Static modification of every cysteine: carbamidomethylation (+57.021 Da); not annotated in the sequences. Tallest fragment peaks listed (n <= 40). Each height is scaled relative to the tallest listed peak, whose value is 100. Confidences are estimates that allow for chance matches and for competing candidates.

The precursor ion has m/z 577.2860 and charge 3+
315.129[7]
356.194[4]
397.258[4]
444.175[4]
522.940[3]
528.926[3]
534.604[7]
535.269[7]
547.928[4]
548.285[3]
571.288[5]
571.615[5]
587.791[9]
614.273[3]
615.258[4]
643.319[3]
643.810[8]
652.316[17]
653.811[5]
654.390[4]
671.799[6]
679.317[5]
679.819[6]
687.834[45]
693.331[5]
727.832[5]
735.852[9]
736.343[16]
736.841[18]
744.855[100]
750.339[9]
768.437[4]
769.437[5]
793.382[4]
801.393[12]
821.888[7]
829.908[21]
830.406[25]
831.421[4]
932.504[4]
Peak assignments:
int. NAE: 315.13
b4: 356.19
y3: 397.26
y13³⁺: 534.60
precursor-H2O³⁺: 571.29
precursor-NH3³⁺: 571.62
y9²⁺: 587.79
y10-H2O²⁺: 643.32
y10-NH3²⁺: 643.81
y10²⁺: 652.32
y5: 654.39
y11-NH3²⁺: 679.32
y11-NH3²⁺ M+1: 679.82
y11²⁺: 687.83
y12-H2O²⁺: 735.85
y12-NH3²⁺: 736.34
y12-NH3²⁺ M+1: 736.84
y12²⁺: 744.86
y6: 768.44
y13²⁺: 801.39
y14²⁺: 829.91
y14²⁺ M+1: 830.41
Top candidate: AGINAEENYNKEHLK
Assignment confidence: near certain, 99%
Also possible: n/a
Precursor mass error: -4.0 ppm
Intensity explained: 80%
Bonds covered: 9 of 14
Observed mass: 1728.836 Da
Residues whose order the peaks leave open: E7-Y9, K11-E12, H13-K15

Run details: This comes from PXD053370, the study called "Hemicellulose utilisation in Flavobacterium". Species: Flavobacterium sp. F52. Protein cleavage by trypsin. Instrument | Orbitrap Fusion.